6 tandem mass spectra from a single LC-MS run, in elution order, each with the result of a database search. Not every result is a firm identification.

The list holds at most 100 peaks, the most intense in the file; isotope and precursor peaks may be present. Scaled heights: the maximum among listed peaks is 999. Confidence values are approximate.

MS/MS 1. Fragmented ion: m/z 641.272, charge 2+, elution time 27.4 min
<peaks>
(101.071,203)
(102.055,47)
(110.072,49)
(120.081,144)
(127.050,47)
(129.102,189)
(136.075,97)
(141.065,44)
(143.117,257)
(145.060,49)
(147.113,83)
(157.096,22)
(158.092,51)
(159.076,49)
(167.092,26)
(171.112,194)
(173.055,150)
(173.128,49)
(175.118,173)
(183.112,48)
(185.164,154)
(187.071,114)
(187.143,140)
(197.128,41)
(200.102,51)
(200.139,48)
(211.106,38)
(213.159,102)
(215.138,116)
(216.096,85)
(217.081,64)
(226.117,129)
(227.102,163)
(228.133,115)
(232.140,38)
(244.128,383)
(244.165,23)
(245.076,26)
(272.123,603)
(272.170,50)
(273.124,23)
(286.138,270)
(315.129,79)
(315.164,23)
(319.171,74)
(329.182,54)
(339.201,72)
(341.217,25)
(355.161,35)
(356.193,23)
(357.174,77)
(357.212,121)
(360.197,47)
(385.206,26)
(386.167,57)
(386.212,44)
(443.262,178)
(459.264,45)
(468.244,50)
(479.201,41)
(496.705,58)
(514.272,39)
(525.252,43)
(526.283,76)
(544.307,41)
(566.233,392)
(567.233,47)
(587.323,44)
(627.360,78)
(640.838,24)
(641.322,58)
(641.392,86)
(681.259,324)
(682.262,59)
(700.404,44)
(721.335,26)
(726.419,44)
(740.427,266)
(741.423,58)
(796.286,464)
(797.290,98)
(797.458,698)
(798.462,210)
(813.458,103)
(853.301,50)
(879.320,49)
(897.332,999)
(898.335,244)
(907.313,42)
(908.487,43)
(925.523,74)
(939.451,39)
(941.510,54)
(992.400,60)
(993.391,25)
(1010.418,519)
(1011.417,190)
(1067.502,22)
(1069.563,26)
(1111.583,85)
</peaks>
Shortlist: {"N[Deamidated]GVLTDDSC[Carbamidomethyl]GSR": "high, 98%"}
PTMs: deamidation on N1 and carbamidomethylation on C9
Theoretical neutral mass: 1280.5303 Da
Explained intensity: 52%
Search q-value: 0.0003
Neutral mass: 1280.529 Da
Assignments:
129.102 internal-GV-CO
145.060 a2
157.096 internal-GV
158.092 y1-NH3
173.055 b2
175.118 y1
185.164 internal-VL-CO
187.143 internal-LT-CO
197.128 internal-LT-H2O
213.159 internal-VL
215.138 internal-LT
217.081 internal-TD
244.128 a3
272.123 b3
273.124 b3 isotope
319.171 y3
357.212 a4
385.206 b4
468.244 b5-H2O
479.201 y4
496.705 y9-H2O^2
566.233 y5
567.233 y5 isotope
681.259 y6
682.262 y6 isotope
796.286 y7
797.290 y7 isotope
879.320 y8-H2O
897.332 y8
898.335 y8 isotope
992.400 y9-H2O
993.391 y9-NH3
1010.418 y9
1011.417 y9 isotope

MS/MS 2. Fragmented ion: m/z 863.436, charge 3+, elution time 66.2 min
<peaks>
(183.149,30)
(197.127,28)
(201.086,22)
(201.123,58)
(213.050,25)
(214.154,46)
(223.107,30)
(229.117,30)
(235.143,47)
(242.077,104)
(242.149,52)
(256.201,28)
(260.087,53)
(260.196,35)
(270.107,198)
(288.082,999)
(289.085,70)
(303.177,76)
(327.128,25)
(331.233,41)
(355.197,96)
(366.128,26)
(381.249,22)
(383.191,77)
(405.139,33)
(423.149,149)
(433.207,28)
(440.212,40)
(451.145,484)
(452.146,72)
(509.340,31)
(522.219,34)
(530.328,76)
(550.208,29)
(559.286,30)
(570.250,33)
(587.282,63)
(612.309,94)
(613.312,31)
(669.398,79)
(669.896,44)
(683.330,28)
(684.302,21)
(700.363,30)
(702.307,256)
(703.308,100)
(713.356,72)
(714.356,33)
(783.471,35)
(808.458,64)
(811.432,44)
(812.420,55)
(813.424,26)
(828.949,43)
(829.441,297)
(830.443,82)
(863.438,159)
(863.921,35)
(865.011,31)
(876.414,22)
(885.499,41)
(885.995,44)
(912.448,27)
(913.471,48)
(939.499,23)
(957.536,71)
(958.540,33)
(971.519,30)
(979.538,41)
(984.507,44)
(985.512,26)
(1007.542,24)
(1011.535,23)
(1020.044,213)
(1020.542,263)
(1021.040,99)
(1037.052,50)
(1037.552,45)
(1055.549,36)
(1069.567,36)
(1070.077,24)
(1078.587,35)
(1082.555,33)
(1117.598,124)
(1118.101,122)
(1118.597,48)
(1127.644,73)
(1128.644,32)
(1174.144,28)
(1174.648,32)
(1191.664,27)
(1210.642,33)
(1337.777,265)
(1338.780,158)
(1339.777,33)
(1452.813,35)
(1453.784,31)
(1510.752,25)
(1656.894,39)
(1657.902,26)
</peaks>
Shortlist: {"[Carbamidomethyl]-DDYVPGDIGFDPLGLKPSDAQALK": "medium, 65%", "DD[Carbamidomethyl]YVPGDIGFDPLGLKPSDAQALK": "very low, 5%", "D[Carbamidomethyl]DYVPGDIGFDPLGLKPSDAQALK": "very low, 5%"}
Too few site-determining ions to place the modification firmly.
Neutral mass: 2587.286 Da
Assignments for the leading candidate:
197.127 internal-VP
201.123 internal-DI-CO
229.117 internal-DI
260.087 a2
260.196 y2
270.107 internal-PGD
288.082 b2
289.085 b2 isotope
331.233 y3
381.249 internal-PLGL
383.191 internal-PGDI
423.149 a3
433.207 internal-DIGF
440.212 internal-PGDIG
451.145 b3
452.146 b3 isotope
509.340 internal-PLGLK
522.219 a4
530.328 y5
550.208 b4
570.250 internal-PSDAQA
587.282 internal-PGDIGF
669.398 y13^2
669.896 y13^2 isotope
811.432 y8-H2O
812.420 y8-NH3
813.424 y8-NH3 isotope
828.949 y16^2
829.441 y8
830.443 y8 isotope
863.438 p^3
885.499 y17^2
885.995 y17^2 isotope
957.536 y9
958.540 y9 isotope
971.519 y19^2
1011.535 y20-NH3^2
1020.044 y20^2
1020.542 y20^2 isotope
1021.040 y20^2 2nd isotope
1069.567 y21^2
1070.077 y21^2 isotope
1127.644 y11
1128.644 y11 isotope
1337.777 y13
1338.780 y13 isotope
1339.777 y13 2nd isotope
1452.813 y14
1656.894 y16
1657.902 y16 isotope

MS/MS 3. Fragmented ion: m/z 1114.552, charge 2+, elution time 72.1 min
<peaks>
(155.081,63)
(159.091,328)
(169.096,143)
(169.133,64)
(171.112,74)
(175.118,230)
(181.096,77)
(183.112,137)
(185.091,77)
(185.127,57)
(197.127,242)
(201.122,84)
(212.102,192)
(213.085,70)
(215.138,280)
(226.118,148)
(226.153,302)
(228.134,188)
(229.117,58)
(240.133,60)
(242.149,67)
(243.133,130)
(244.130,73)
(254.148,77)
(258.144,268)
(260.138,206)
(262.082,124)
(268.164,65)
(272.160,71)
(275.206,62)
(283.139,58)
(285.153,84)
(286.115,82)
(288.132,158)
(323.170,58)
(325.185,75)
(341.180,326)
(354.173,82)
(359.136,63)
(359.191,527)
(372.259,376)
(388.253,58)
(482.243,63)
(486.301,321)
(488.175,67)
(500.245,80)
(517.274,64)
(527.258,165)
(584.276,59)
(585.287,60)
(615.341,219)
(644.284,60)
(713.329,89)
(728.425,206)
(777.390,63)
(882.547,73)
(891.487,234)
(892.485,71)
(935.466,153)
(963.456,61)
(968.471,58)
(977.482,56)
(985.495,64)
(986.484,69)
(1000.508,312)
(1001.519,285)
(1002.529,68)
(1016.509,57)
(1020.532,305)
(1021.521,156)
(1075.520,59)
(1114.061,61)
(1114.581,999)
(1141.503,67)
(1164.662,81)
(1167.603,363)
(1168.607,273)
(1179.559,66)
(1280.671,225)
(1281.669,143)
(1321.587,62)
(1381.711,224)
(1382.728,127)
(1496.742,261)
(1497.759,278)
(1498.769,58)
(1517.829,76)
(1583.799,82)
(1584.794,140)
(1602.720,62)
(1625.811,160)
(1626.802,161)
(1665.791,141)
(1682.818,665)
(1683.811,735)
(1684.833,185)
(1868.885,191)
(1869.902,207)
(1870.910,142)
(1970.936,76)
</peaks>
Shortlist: {"SGITWGEDTLFEYLENPKK as its M+1 isotope": "high, 99%"}
PTMs: none
Theoretical neutral mass: 2226.0845 Da
Explained intensity: 59%
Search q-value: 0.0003
Neutral mass: 2227.089 Da (M+1 peak)
Assignments:
159.091 W immonium
171.112 internal-GI
197.127 internal-IT-H2O
212.102 internal-NP
215.138 internal-IT
226.153 internal-PK
240.133 b3-H2O
243.133 internal-LE
254.148 internal-GIT-H2O
258.144 b3
260.138 internal-TW-CO
272.160 internal-GIT
275.206 y2
288.132 internal-TW
341.180 b4-H2O
359.191 b4
372.259 y3
486.301 y4
488.175 internal-WGED
527.258 b5-H2O
584.276 b6-H2O
615.341 y5
713.329 b7-H2O
728.425 y6
891.487 y7
892.485 y7 isotope
985.495 y16^2
1020.532 y8
1167.603 y9
1168.607 y9 isotope
1280.671 y10
1281.669 y10 isotope
1381.711 y11
1496.742 y12
1625.811 y13
1626.802 y13 isotope
1665.791 y14-NH3
1682.818 y14
1683.811 y14 isotope
1868.885 y15
1869.902 y15 isotope
1870.910 y15 2nd isotope

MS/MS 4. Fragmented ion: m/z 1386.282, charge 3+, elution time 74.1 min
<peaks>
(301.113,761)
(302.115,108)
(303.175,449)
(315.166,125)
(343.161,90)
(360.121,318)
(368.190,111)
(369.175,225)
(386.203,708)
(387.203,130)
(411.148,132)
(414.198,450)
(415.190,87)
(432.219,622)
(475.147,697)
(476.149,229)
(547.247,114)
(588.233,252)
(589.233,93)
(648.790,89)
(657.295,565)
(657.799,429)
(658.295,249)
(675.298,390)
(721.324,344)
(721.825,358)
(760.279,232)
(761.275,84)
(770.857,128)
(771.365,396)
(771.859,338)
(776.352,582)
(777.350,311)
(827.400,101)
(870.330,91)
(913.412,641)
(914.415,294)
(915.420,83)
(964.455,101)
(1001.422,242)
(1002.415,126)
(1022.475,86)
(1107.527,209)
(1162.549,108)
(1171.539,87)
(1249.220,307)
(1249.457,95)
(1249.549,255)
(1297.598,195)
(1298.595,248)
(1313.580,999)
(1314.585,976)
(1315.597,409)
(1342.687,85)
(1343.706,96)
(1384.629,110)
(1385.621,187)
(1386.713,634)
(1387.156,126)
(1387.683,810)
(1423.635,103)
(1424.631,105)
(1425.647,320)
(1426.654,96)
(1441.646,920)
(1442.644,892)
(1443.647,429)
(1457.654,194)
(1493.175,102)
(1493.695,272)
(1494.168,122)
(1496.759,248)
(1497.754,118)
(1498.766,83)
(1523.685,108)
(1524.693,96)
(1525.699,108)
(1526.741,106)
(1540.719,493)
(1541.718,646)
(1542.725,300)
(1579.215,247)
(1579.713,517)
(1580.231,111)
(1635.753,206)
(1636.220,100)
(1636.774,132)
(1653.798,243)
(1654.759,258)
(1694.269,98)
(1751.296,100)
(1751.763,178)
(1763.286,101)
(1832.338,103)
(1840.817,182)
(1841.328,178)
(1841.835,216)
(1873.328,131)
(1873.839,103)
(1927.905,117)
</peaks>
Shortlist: {"AGGDLPM[Oxidation]DDIGDATNEEVEGLDC[Carbamidomethyl]LIVGAPTW[Oxidation]HTGADEQR": "very low, 30%", "AGGDLPM[Oxidation]DDIGDATNEEVEGLDC[Carbamidomethyl]LIVGAP[Oxidation]TWHTGADEQR": "very low, 5%"}
Too few site-determining ions to place the modification firmly.
Neutral mass: 4155.824 Da
Assignments for the leading candidate:
301.113 b4
302.115 b4 isotope
303.175 y2
343.161 internal-GGDL
360.121 internal-PM[Oxidation]D
386.203 a5
387.203 internal-C[Carbamidomethyl]LI
414.198 b5
415.190 y3-NH3
432.219 y3
475.147 internal-PM[Oxidation]DD
476.149 internal-PM[Oxidation]DD isotope
547.247 y4
588.233 internal-PM[Oxidation]DDI
589.233 internal-PM[Oxidation]DDI isotope
648.790 y11-NH3^2
657.295 y11^2
657.799 y11^2 isotope
658.295 y11^2 2nd isotope
675.298 y6
721.324 y13^2
721.825 y13^2 isotope
770.857 y14^2
776.352 y7
777.350 y7 isotope
827.400 y15^2
870.330 b9-H2O
913.412 y8
914.415 y8 isotope
915.420 y8 2nd isotope
1001.422 b10
1313.580 y11
1314.585 y11 isotope
1315.597 y11 2nd isotope
1384.629 y12
1423.635 y13-H2O
1424.631 y13-NH3
1441.646 y13
1442.644 y13 isotope
1443.647 y13 2nd isotope
1523.685 y14-NH3
1524.693 y14-NH3 isotope
1525.699 y14-NH3 2nd isotope
1540.719 y14
1541.718 y14 isotope
1542.725 y14 2nd isotope
1653.798 y15

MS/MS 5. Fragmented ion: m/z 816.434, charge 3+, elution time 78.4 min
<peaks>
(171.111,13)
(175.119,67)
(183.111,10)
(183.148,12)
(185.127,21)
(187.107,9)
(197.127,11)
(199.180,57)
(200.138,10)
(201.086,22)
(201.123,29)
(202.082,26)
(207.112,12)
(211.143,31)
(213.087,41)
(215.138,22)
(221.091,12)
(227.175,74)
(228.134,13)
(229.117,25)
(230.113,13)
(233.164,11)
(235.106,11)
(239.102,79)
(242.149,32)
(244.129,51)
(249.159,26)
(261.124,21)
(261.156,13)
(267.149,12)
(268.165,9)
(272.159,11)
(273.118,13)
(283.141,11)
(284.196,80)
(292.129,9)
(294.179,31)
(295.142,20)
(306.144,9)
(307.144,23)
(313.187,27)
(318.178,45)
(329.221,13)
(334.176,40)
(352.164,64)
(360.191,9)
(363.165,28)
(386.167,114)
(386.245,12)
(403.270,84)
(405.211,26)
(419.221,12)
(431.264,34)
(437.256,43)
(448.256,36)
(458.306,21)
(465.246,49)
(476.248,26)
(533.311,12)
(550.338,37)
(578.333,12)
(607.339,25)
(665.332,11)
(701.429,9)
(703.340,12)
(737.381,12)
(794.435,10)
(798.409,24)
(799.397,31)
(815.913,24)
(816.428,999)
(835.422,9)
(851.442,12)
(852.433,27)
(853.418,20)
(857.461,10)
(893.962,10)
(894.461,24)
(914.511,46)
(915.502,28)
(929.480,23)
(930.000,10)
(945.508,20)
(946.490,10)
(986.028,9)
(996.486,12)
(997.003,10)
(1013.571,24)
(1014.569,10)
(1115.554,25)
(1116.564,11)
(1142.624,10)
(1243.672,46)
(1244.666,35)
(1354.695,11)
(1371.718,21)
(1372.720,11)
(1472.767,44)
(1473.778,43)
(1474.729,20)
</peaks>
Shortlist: {"AALGYIASNLTQTEVGHLAELFK as its M+1 isotope": "low, 60%", "AALGYIASN[Deamidated]LTQTEVGHLAELFK": "very low, 30%"}
Deamidation and a 13C precursor both add about 1 Da.
Neutral mass: 2446.280 Da (M+1 peak)
Assignments for the leading candidate:
294.179 y2
313.187 b4
448.256 a5
476.248 b5
607.339 y5
893.962 y16^2
894.461 y16^2 isotope
914.511 y8
929.480 y17^2
986.028 y18^2
1013.571 y9
1014.569 y9 isotope
1142.624 y10
1243.672 y11
1244.666 y11 isotope
1354.695 y12-NH3
1371.718 y12
1372.720 y12 isotope
1472.767 y13
1473.778 y13 isotope

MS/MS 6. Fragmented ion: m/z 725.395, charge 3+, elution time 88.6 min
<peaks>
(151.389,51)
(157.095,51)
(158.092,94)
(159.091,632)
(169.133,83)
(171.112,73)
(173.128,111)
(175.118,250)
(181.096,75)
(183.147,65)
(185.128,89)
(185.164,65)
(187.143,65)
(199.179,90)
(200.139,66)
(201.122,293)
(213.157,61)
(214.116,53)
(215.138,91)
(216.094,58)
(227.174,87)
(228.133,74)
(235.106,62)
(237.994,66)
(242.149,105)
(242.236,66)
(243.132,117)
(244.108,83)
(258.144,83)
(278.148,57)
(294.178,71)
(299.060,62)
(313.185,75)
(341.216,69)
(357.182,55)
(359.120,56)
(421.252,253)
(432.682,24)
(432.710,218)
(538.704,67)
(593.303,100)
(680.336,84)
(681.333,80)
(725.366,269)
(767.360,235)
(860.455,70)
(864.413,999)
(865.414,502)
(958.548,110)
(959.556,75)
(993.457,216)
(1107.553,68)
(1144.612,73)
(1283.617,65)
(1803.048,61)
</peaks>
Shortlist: {"LLLNSAVLGWLEPSSGDVFR as its M+1 isotope": "fairly high, 90%"}
PTMs: none
Theoretical neutral mass: 2172.1579 Da
Explained intensity: 64%
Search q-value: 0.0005
Neutral mass: 2173.163 Da (M+1 peak)
Assignments:
158.092 y1-NH3
159.091 W immonium
171.112 internal-AV
175.118 y1
185.164 internal-VL-CO
199.179 a2
200.139 internal-LN-CO
213.157 internal-VL
215.138 internal-LE-CO
227.174 b2
228.133 internal-LN
243.132 internal-LE
244.108 internal-GW
258.144 internal-SAV
341.216 internal-LLN
421.252 y3
432.710 y8^2
593.303 y5
680.336 y6
681.333 y6 isotope
767.360 y7
864.413 y8
865.414 y8 isotope
993.457 y9

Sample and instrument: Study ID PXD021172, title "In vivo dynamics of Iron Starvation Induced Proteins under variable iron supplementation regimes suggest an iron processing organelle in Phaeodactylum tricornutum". The specimen is from Phaeodactylum tricornutum. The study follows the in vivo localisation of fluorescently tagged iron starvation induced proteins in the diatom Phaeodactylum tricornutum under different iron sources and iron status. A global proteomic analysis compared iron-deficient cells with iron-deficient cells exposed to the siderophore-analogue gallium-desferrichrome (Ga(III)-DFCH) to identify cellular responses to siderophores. Sample details: material: cells. Digestion: trypsin. The instrument was Q Exactive Plus.